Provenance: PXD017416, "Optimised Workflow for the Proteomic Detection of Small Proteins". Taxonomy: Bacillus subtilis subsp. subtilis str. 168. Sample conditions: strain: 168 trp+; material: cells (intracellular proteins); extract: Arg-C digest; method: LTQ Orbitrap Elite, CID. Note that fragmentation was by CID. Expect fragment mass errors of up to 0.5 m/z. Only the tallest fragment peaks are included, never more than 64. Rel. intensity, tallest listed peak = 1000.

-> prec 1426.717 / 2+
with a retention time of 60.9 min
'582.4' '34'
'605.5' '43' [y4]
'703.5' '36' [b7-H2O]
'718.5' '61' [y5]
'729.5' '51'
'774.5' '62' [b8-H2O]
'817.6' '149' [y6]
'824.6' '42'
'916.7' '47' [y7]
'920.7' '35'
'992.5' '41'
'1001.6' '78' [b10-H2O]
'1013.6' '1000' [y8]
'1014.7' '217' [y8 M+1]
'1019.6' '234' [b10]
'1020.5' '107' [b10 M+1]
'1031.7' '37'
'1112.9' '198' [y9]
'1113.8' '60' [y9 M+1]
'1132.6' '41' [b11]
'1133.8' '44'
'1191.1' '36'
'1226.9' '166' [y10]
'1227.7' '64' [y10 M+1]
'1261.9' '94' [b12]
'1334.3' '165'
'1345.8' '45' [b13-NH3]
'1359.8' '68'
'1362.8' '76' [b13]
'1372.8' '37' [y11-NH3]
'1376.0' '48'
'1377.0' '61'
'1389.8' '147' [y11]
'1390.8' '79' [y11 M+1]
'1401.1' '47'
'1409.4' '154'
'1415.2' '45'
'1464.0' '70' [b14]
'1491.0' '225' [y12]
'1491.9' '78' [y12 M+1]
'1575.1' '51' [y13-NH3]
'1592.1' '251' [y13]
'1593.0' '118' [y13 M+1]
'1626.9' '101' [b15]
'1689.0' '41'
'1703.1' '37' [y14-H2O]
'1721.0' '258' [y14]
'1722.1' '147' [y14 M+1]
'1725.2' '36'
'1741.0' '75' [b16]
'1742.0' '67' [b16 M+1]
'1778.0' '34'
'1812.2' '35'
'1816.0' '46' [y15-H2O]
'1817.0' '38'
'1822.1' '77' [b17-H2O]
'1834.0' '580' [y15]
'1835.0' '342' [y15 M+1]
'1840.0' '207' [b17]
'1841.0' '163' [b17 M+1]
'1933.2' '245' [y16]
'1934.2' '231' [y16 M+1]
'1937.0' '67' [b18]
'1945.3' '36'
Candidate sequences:
  GEASQTFAKVLETTYNVPVVLWDER, probability 99%
Modifications: none | Chemical formula: C129H198N32O41 | Calculated mass: 2851.4392 Da | Matched intensity: 85% | Cleavages seen: 13 of 24 | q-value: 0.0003 | Protein's organism: Bacillus subtilis | Observed mass: 2851.419 Da | Order not fixed by the main ion series: G1-K9, W22-R25